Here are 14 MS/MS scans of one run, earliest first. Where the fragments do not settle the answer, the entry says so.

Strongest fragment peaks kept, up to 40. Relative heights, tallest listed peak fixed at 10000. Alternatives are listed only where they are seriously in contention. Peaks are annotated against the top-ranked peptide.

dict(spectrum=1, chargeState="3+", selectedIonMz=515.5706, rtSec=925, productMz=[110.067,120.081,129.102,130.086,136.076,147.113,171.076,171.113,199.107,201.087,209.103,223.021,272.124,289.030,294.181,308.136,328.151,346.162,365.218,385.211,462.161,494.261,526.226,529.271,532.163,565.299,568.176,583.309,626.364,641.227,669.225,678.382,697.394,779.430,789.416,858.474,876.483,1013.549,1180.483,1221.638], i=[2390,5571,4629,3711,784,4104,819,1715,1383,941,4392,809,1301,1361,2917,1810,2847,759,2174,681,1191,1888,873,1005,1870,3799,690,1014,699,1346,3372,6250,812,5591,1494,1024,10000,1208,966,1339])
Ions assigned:
* 147.113 = y1 +K
* 294.181 = y2 +F
* 365.218 = y3 +A
* 494.261 = y4 +E
* 565.299 = y5 +A
* 678.382 = y6 +L
* 779.430 = y7 +T
* 876.483 = y8 +P
* 1013.549 = y9 +H
* 1221.638 = y11 +HA
* 532.163 = b4
* 669.225 = b5 +H
* 526.226 = b9^2
* 1180.483 = b10 +E
* 129.102 = y1-18
* 130.086 = y1-17
* 858.474 = y8-18
* 641.227 = a5
* 171.113 = internal PT-28
* 199.107 = internal PT
* 201.087 = internal AE
* 209.103 = internal HA
* 272.124 = internal AEA
* 346.162 = internal HAH
* 385.211 = internal LAEA
* 568.176 = internal C[Cysteinyl]HAH
* 583.309 = internal PTLAEA
* 120.081 = imm. F
Top hit: TC[Cysteinyl]HAHPTLAEAFK - fairly high, 85%
Elemental formula: C66H101N19O20S2
Share of listed intensity explained: 82%
Protein: Dihydrolipoyl dehydrogenase (SMACR_08297, A0A8S8ZJB7)
Position in protein: 479-491
Residues the ladder does not order: T1-C2, H3-A4

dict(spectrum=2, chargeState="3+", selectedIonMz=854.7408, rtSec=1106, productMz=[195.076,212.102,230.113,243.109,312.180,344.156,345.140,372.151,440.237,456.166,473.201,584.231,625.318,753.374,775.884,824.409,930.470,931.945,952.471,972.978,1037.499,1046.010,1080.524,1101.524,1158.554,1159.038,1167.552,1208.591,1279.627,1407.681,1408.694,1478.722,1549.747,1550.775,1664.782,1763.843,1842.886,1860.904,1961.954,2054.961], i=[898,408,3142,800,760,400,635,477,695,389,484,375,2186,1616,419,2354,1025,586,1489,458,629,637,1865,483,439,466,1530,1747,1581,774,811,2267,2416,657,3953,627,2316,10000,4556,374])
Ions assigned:
* 312.180 = y2 +HR
* 440.237 = y3 +Q
* 625.318 = y5 +GQ
* 753.374 = y6 +Q
* 824.409 = y7 +A
* 952.471 = y8 +Q
* 1080.524 = y9 +Q
* 1208.591 = y10 +Q
* 1279.627 = y11 +A
* 1407.681 = y12 +Q
* 1478.722 = y13 +A
* 1549.747 = y14 +A
* 930.470 = y17^2 +PVN
* 230.113 = b2 +TQ
* 345.140 = b3 +N[Deamidated]
* 473.201 = b4 +Q
* 1842.886 = y17-17
* 1158.554 = y21-17^2
* 212.102 = b2-18
* 456.166 = b4-17
* 584.231 = b5-18
* 372.151 = internal QN[Deamidated]Q
* 1408.694 = y12 M+1
Top hit: TQN[Deamidated]QETPVNAAQAQQQAQGQQHR - fairly high, 85% / TQNQETPVN[Deamidated]AAQAQQQAQGQQHR - very low, 5% / TQNQ[Deamidated]ETPVNAAQAQQQAQGQQHR - very low, 5%
Elemental formula: C102H164N38O40
Share of listed intensity explained: 52%
Protein: Trehalose-6-phosphate phosphatase (SMACR_07606, A0A8S9A197)
Position in protein: 2-24
Residues the ladder does not order: T1-Q2, E5-T6, P7-N9, G19-Q20, H22-R23

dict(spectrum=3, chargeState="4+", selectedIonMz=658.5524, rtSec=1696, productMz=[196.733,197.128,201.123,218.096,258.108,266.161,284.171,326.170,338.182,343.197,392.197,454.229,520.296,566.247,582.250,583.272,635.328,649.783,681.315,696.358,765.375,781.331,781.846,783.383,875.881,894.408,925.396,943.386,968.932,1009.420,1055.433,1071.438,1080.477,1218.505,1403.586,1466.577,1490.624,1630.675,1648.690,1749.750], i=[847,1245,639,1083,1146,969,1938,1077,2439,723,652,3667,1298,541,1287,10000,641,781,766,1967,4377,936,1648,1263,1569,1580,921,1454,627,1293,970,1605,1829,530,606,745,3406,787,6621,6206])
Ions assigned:
* 284.171 = y2 +HK
* 520.296 = y4 +VH
* 635.328 = y5 +D
* 894.408 = y8 +SGD
* 1009.420 = y9 +D
* 1080.477 = y10 +A
* 1403.586 = y13 +GEH
* 1490.624 = y14 +S
* 781.331 = y15^2 +A
* 1648.690 = y16 +S
* 1749.750 = y17 +T
* 197.128 = b2 +[Delta:H(2)C(2)]-LG
* 326.170 = b3 +E
* 454.229 = b4 +Q
* 583.272 = b5 +E
* 696.358 = b6 +L
* 783.383 = b7 +S
* 266.161 = y2-18
* 1630.675 = y16-18
* 566.247 = b5-17
* 765.375 = b7-18
* 201.123 = internal LS
* 258.108 = internal EQ
Top hit: [Delta:H(2)C(2)]-LGEQELSVTSASGEHADSGDDVHHK - fairly high, 90%
Share of listed intensity explained: 74%
Protein: RRM domain-containing protein (SMACR_00702, A0A8S8ZWS9)
Position in protein: 63-87
Residues the ladder does not order: L1-G2, G13-H15, S18-D20, V22-H23, H24-K25

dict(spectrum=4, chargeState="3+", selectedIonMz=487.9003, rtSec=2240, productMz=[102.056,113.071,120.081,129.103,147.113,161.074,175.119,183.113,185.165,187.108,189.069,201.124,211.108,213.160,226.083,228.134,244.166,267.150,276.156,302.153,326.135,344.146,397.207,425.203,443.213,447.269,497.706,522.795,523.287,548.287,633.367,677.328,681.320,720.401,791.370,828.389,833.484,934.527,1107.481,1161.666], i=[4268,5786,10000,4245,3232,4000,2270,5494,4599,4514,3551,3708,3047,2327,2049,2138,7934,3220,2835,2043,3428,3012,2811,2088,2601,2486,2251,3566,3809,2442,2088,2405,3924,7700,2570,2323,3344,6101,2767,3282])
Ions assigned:
* 147.113 = y1 +K
* 244.166 = y2 +P
* 548.287 = y4 +NW[Trp->Kynurenin]
* 677.328 = y5 +E
* 791.370 = y6 +N
* 344.146 = b3 +EVD
* 443.213 = b4 +V
* 129.103 = y1-18
* 211.108 = b2-18
* 326.135 = b3-18
* 425.203 = b4-18
* 102.056 = a1
* 201.124 = a2
Top hit: EVDVVENENW[Trp->Kynurenin]PK - fairly high, 90%
Elemental formula: C63H96N16O24
Share of listed intensity explained: 31%
Protein: APP protein (app, Q50JB7)
Position in protein: 174-185
Residues the ladder does not order: E1-D3, V5-E6, N9-W10

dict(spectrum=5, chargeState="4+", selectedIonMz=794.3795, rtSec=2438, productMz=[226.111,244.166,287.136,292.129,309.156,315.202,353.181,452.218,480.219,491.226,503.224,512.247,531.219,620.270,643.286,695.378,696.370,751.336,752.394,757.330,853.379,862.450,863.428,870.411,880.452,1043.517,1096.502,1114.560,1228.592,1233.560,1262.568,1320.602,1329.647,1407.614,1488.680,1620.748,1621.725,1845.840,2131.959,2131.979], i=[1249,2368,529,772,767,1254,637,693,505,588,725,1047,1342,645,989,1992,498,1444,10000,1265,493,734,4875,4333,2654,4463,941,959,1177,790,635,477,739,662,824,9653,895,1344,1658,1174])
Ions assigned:
* 244.166 = y2 +PK
* 315.202 = y3 +A
* 695.378 = y7
* 752.394 = y8 +G
* 880.452 = y9 +Q
* 1043.517 = y10 +Y
* 1114.560 = y11 +A
* 1228.592 = y12 +N
* 1329.647 = y13 +T
* 480.219 = b4
* 643.286 = b5 +Y
* 757.330 = b6 +N
* 870.411 = b7 +I
* 1096.502 = b9 +PE
* 1233.560 = b10 +H
* 1320.602 = b11 +S
* 1407.614 = b12 +S
* 1620.748 = b14 +VN
* 1845.840 = b16 +PQ
* 2131.979 = b19 +TNA
* 862.450 = y9-18
* 863.428 = y9-17
* 853.379 = b7-17
* 1488.680 = b13-18
* 287.136 = internal TNA
* 292.129 = internal YQ
* 512.247 = internal PQTNA
Top hit: IDNHYNIPEHSSVNPQTNAYQGPD[Dehydrated]SVAPK - medium, 70% / IDNHYNIPEHSSVNPQTNAYQGPDS[Dehydrated]VAPK - very low, 15%
Protein: Uncharacterized protein (SMACR_05340, A0A8S8ZSR6)
Position in protein: 132-160

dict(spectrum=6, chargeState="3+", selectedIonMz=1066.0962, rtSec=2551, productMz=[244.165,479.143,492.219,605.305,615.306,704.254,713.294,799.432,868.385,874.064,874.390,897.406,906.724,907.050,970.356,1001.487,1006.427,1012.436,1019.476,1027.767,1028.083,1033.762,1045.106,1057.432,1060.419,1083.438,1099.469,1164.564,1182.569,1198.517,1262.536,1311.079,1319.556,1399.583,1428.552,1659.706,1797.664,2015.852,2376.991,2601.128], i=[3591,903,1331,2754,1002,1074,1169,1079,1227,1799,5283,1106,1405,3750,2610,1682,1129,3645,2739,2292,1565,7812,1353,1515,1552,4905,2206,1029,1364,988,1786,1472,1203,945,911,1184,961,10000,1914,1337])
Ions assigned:
* 244.165 = y2 +PK
* 713.294 = y7
* 897.406 = y9 +AI
* 1012.436 = y10 +D
* 1099.469 = y11 +S
* 1262.536 = y12 +Y
* 1399.583 = y13 +H
* 1057.432 = y20^2
* 479.143 = b4
* 704.254 = b7 +PGA
* 970.356 = b9 +HE
* 1083.438 = b10 +L
* 1797.664 = b17
* 615.306 = y7-98
* 799.432 = y9-98
* 1001.487 = y11-98
* 1164.564 = y12-98
* 1659.706 = y16-98
* 2015.852 = y20-98
* 1060.419 = precursor-17^3
* 492.219 = internal PGAHE
* 605.305 = internal PGAHEL
Top hit: DTM[Oxidation]DPGAHELPGSDNEDHYSDAISGSAS[Phospho]PK - low, 60% / DTM[Oxidation]DPGAHELPGSDNEDHYSDAIS[Phospho]GSASPK - very low, 15% / DTM[Oxidation]DPGAHELPGSDNEDHYSDAISGS[Phospho]ASPK - very low, 10%
Protein: Uncharacterized protein (SMACR_00628, A0A8S8ZR78)
Position in protein: 15-44

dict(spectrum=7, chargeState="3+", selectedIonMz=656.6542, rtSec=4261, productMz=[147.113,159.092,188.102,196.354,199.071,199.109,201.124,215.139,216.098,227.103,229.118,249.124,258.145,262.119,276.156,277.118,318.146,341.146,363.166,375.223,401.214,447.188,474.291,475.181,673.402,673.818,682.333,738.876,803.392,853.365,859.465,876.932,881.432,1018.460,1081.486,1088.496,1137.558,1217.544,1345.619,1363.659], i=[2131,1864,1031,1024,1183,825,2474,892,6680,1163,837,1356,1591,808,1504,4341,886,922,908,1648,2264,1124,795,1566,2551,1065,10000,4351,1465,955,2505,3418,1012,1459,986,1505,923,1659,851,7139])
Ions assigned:
* 147.113 = y1 +K
* 276.156 = y2 +E
* 375.223 = y3 +V
* 474.291 = y4 +V
* 859.465 = y7 +WAQ
* 1363.659 = y11
* 682.333 = y11^2
* 738.876 = y12^2 +I
* 803.392 = y13^2 +E
* 876.932 = y14^2 +F
* 216.098 = b2 +TN
* 363.166 = b3 +F
* 853.365 = b7
* 258.145 = y2-18
* 673.818 = y11-17^2
* 199.071 = b2-17
* 475.181 = b4-17
* 188.102 = a2
* 201.124 = internal VE-28
* 229.118 = internal VE
* 249.124 = internal FE-28
* 262.119 = internal NF
* 277.118 = internal FE
* 159.092 = imm. W
Top hit: TNFEIPEQQWAQVVEK with a sodium ion in place of a proton (+21.982 Da) (unlocalised) - fairly high, 90%
Protein: alcohol dehydrogenase (SMACR_02442, A0A8S8ZTK0)
Position in protein: 2-17

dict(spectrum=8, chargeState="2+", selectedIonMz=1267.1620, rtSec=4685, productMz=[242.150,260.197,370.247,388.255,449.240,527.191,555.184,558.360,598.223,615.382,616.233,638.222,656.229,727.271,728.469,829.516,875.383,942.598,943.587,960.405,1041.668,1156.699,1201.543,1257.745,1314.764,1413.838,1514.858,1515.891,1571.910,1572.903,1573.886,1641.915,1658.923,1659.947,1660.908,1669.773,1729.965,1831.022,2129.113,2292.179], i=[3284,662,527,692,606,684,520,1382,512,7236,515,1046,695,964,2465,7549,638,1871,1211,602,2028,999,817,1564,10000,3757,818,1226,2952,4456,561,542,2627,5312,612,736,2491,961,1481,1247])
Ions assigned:
* 260.197 = y2 +IK
* 388.255 = y3 +Q
* 558.360 = y5 +GL
* 615.382 = y6 +G
* 728.469 = y7 +L
* 829.516 = y8 +T
* 942.598 = y9 +I
* 1041.668 = y10 +V
* 1156.699 = y11 +D
* 1257.745 = y12 +T
* 1314.764 = y13 +G
* 1413.838 = y14 +V
* 1571.910 = y16 +GT
* 1658.923 = y17 +S
* 1729.965 = y18 +A
* 1831.022 = y19 +T
* 2129.113 = y23
* 2292.179 = y24 +Y
* 242.150 = b2 +IQ
* 875.383 = b9
* 370.247 = y3-18
* 1641.915 = y17-17
* 1201.543 = b13-18
* 1572.903 = y16 M+1
Top hit: IQYGD[Dehydrated]GSTASGTVGTDVITLGGLQIK - medium, 70% / IQYGDGS[Dehydrated]TASGTVGTDVITLGGLQIK - very low, 15%
Protein: Peptidase A1 domain-containing protein (SMACR_07843, A0A8S8ZLD4)
Position in protein: 176-201

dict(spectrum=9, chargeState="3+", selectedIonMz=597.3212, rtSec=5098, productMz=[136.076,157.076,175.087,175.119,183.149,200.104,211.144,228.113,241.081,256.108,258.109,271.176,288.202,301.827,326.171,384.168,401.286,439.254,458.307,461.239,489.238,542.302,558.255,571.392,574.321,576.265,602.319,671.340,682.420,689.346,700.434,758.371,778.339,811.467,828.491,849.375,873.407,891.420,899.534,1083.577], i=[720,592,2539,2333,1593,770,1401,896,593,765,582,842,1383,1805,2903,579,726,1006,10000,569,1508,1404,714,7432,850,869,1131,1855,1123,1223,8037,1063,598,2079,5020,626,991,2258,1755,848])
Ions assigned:
* 175.119 = y1 +R
* 288.202 = y2 +I
* 401.286 = y3 +L
* 458.307 = y4 +G
* 571.392 = y5 +L
* 700.434 = y6 +E
* 828.491 = y7 +Q
* 899.534 = y8 +A
* 211.144 = b2 +IP
* 439.254 = b4 +ID
* 602.319 = b5 +Y
* 689.346 = b6 +S
* 891.420 = b7 +W[Oxidation]
* 271.176 = y2-17
* 682.420 = y6-18
* 811.467 = y7-17
* 542.302 = y9-18^2
* 671.340 = b6-18
* 873.407 = b7-18
* 183.149 = a2
* 574.321 = a5
* 200.104 = internal AQ
* 258.109 = internal QE
* 326.171 = internal PID
* 576.265 = internal PIDYS
* 778.339 = internal PIDYSW[Oxidation]
* 136.076 = imm. Y
Top hit: IPIDYSW[Oxidation]AQELGLIR - fairly high, 90%
Elemental formula: C83H128N20O24
Share of listed intensity explained: 82%
Protein: ATP citrate synthase (acl1, A0A8S8ZNB4)
Position in protein: 381-395
Residues the ladder does not order: I1-P2, I3-D4

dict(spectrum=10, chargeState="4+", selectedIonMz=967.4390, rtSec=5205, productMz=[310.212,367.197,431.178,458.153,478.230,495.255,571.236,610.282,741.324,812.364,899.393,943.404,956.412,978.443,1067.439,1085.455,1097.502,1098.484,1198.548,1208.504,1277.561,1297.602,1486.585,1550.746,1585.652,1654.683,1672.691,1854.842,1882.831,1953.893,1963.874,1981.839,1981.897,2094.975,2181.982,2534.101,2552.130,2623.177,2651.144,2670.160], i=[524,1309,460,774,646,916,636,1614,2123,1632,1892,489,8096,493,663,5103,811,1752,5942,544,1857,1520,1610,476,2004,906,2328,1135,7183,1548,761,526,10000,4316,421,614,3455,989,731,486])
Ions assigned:
* 367.197 = y3 +YGK
* 495.255 = y4 +Q
* 610.282 = y5 +D
* 741.324 = y6 +M
* 812.364 = y7 +A
* 899.393 = y8 +S
* 956.412 = y9 +G
* 1085.455 = y10 +E
* 1198.548 = y11 +L
* 1297.602 = y12 +V
* 1208.504 = b10
* 1486.585 = b12 +YD
* 1585.652 = b13 +V
* 1672.691 = b14 +S
* 1882.831 = b16 +PL
* 1981.897 = b17 +V
* 2094.975 = b18 +L
* 478.230 = y4-17
* 1067.439 = y10-18
* 1654.683 = b14-18
* 1963.874 = b17-18
* 2552.130 = b23-18
* 1953.893 = a17
* 310.212 = internal PLV
* 431.178 = internal LSDD
Top hit: C[Pyro-carbamidomethyl]C[Carbamidomethyl]KPGGWIEHYDVSPLVLSDDGTVLEGSAMDQYGK - medium, 65%

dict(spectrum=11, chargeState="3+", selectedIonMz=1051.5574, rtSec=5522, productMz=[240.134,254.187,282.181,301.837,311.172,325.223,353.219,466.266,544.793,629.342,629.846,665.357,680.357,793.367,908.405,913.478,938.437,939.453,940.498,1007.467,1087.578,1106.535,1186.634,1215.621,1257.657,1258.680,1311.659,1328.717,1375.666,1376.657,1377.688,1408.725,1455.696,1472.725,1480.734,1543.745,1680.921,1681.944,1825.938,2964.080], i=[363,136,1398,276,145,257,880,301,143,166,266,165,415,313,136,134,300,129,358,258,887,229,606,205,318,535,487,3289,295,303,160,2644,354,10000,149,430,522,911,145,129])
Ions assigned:
* 793.367 = y6
* 908.405 = y7 +D
* 1007.467 = y8 +V
* 1106.535 = y9 +V
* 1375.666 = y12 +PTA
* 1472.725 = y13 +P
* 1543.745 = y14 +A
* 940.498 = b9
* 1087.578 = b10 +F
* 1186.634 = b11 +V
* 1257.657 = b12 +A
* 629.342 = b12^2
* 1328.717 = b13 +A
* 1680.921 = b17
* 1455.696 = y13-17
* 680.357 = b7-18
* 1408.725 = b14-17
* 240.134 = internal AAP
* 282.181 = internal PAL
* 311.172 = internal AAPA
* 353.219 = internal APAL
* 466.266 = internal PPTAV
Top hit: KLVGNN[Deamidated]ALEFVAAPALAPPTAVVDEELM[Oxidation]QK - low, 45% / KLVGN[Deamidated]NALEFVAAPALAPPTAVVDEELM[Oxidation]QK - very low, 35%

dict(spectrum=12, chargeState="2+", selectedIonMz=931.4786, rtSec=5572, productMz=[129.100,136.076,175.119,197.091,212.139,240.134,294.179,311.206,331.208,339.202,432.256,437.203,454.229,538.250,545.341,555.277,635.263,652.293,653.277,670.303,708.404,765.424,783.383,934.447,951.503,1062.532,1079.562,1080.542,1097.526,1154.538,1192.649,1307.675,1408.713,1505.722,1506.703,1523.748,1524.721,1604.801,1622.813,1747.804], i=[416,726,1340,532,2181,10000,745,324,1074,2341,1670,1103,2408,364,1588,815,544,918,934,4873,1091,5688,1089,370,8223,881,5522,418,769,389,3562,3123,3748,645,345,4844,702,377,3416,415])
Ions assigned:
* 175.119 = y1 +R
* 331.208 = y3 +GV
* 432.256 = y4 +T
* 545.341 = y5 +L
* 708.404 = y6 +Y
* 765.424 = y7 +G
* 951.503 = y8 +W
* 1079.562 = y9 +Q
* 1192.649 = y10 +L
* 1307.675 = y11 +D
* 1408.713 = y12 +T
* 1523.748 = y13 +D
* 1622.813 = y14 +V
* 240.134 = b2 +[Delta:H(2)C(2)]-VN
* 339.202 = b3 +V
* 454.229 = b4 +D
* 555.277 = b5 +T
* 670.303 = b6 +D
* 783.383 = b7 +L
* 1097.526 = b9 +QW
* 1154.538 = b10 +G
* 1062.532 = y9-17
* 1604.801 = y14-18
* 437.203 = b4-17
* 538.250 = b5-17
* 652.293 = b6-18
* 653.277 = b6-17
* 212.139 = a2
* 311.206 = a3
* 136.076 = imm. Y
Top hit: [Delta:H(2)C(2)]-VNVDTDLQWGYLTGVR - fairly high, 85%
Share of listed intensity explained: 94%
Protein: Fructose-bisphosphate aldolase (SMACR_08213, A0A8S8ZDL3)
Position in protein: 289-304
Residues the ladder does not order: V1-N2, G14-V15

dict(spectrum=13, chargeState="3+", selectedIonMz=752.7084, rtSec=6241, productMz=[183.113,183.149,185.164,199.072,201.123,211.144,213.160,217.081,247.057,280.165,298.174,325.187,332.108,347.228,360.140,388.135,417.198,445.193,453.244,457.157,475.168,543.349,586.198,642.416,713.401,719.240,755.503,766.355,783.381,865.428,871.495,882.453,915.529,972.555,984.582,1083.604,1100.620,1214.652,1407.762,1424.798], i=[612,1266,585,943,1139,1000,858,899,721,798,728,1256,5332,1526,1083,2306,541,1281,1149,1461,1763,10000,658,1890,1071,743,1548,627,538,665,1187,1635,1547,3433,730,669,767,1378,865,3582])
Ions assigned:
* 347.228 = y3 +TVK
* 543.349 = y5 +PV
* 642.416 = y6 +V
* 755.503 = y7 +L
* 915.529 = y8 +C[Carbamidomethyl]
* 972.555 = y9 +G
* 1100.620 = y10 +Q
* 1214.652 = y11 +N
* 1424.798 = y13 +PL
* 388.135 = b3 +C[Pyro-carbamidomethyl]MI
* 475.168 = b4 +S
* 719.240 = b6 +ED
* 1407.762 = y13-17
* 457.157 = b4-18
* 586.198 = b5-18
* 247.057 = a2
* 360.140 = a3
* 183.113 = internal IS-18
* 183.149 = internal IP-28
* 185.164 = internal LV-28
* 199.072 = internal SE-18
* 201.123 = internal IS
* 211.144 = internal IP
* 213.160 = internal LV
* 217.081 = internal SE
* 280.165 = internal PVT-18
* 298.174 = internal PVT
* 325.187 = internal PLN
* 332.108 = internal SED
* 445.193 = internal ISED
* 453.244 = internal PLNQ
Top hit: C[Pyro-carbamidomethyl]MISEDIPLNQGC[Carbamidomethyl]LVPVTVK - medium, 70%

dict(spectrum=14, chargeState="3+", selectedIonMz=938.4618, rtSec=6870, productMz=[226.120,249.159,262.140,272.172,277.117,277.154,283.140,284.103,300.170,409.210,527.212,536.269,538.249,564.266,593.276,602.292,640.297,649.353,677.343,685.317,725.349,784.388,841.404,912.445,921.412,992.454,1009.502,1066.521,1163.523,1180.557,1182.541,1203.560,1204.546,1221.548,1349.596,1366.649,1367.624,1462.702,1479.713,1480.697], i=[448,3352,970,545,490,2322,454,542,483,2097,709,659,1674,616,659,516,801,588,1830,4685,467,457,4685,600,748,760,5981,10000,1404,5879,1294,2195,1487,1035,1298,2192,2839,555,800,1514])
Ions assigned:
* 262.140 = y2 +DK
* 409.210 = y3 +F
* 538.249 = y4 +E
* 685.317 = y5 +F
* 784.388 = y6 +V
* 841.404 = y7 +G
* 912.445 = y8 +A
* 1009.502 = y9 +P
* 1066.521 = y10 +G
* 1180.557 = y11 +N
* 1366.649 = y12 +W
* 1479.713 = y13 +L
* 277.154 = b2 +LY
* 564.266 = b5 +TDA
* 677.343 = b6 +I
* 921.412 = b8 +N[Deamidated]E
* 992.454 = b9 +A
* 1221.548 = b11 +QT
* 1163.523 = y11-17
* 1349.596 = y12-17
* 1462.702 = y13-17
* 1203.560 = b11-18
* 1204.546 = b11-17
* 249.159 = a2
* 536.269 = a5
* 649.353 = a6
* 226.120 = internal GPA
* 277.117 = internal FE
* 283.140 = internal GPAG
* 300.170 = internal LW
Top hit: LYTDAIN[Deamidated]EAQTILWNGPAGVFEFDK - fairly high, 95%
Elemental formula: C130H189N29O41
Share of listed intensity explained: 86%
Protein: Phosphoglycerate kinase (SMACR_03048, A0A8S8ZW14)
Position in protein: 323-347
Residues the ladder does not order: L1-Y2, T3-A5, N7-E8, Q10-T11, D24-K25

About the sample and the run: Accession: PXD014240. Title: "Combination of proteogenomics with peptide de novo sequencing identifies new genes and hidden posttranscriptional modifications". Species of origin: Sordaria macrospora. Sample conditions: strain: R19027 (wild type); genotype: wild type; genome: PRJNA391581; material: mycelium; time: 7 days; medium: BMM liquid medium; method: trypsin digestion, pH 8. The enzyme used for digestion was trypsin.